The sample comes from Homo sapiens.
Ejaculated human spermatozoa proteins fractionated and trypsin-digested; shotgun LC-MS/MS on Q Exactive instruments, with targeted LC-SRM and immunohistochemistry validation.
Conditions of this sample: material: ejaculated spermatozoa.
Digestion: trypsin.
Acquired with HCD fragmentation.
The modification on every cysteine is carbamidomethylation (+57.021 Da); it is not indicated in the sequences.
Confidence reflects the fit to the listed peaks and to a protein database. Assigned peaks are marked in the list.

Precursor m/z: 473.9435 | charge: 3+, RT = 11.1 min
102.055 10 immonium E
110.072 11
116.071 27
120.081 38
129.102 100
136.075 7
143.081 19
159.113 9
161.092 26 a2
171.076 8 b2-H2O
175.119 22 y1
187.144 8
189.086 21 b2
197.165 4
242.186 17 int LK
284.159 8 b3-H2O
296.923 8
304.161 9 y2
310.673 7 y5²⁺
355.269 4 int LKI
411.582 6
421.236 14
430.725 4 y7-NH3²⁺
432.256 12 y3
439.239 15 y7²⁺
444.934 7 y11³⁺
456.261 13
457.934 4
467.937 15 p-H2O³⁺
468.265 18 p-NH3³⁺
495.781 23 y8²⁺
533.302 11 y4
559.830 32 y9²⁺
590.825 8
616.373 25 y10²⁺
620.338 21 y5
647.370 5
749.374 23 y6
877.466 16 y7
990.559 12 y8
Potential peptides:
- STLKIKESTKER (0.99)
Chemical formula: C60H110N18O21; Calculated monoisotopic mass: 1418.8093 Da; Error: -0.4 ppm; Share of listed intensity explained: 56%; Species: Homo sapiens; Neutral mass: 1418.809 Da